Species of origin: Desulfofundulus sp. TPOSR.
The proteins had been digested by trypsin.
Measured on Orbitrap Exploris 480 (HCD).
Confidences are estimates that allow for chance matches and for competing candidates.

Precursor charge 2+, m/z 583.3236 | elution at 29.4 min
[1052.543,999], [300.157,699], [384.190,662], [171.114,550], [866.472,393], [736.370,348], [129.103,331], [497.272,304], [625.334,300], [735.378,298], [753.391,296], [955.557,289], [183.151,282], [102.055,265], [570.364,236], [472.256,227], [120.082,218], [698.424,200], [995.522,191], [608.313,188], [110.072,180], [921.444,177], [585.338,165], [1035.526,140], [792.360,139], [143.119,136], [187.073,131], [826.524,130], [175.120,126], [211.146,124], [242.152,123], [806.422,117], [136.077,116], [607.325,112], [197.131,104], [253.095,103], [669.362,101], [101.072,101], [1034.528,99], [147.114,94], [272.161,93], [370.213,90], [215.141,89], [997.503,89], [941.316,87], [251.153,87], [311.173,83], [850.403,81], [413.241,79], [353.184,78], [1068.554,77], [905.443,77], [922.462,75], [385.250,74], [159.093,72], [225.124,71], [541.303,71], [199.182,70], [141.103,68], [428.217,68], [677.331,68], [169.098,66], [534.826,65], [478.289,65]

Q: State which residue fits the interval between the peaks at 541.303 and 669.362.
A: The gap comes to 128.059. The residue that fits is glutamine (Q), residue mass 128.059.

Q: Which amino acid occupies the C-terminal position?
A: Leucine or isoleucine (L/I).

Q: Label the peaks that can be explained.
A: 384.190 (y3 +HDL) | 497.272 (y4 +L) | 625.334 (y5 +Q) | 753.391 (y6 +Q) | 866.472 (y7 +L) | 995.522 (y8 +E) | 1052.543 (y9 +G) | 171.114 (b2 +IG) | 300.157 (b3 +E) | 413.241 (b4 +L) | 541.303 (b5 +Q) | 669.362 (b6 +Q) | 1034.528 (b9 +LHD) | 607.325 (y5-18) | 608.313 (y5-17) | 735.378 (y6-18) | 736.370 (y6-17) | 1035.526 (y9-17) | 143.119 (a2) | 272.161 (a3) | 187.073 (int(GE)) | 242.152 (int(LQ)) | 251.153 (int(LH)) | 253.095 (int(HD)) | 370.213 (int(LQQ)) | 428.217 (int(GELQ)) | 101.072 (imm Q) | 102.055 (imm E) | 110.072 (imm H)

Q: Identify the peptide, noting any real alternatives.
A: IGELQQLHDL
ID confidence: highly likely

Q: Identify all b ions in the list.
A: b2, b3, b4, b5, b6 and b9.

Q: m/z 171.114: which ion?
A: That's b2 at m/z 171.114, in other words the first 2 residues (IG), charge 1+.

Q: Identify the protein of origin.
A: Histidine kinase (SAMN02745219_00126, A0A1M6AFG9, Desulfofundulus thermosubterraneus), residues 48 to 57.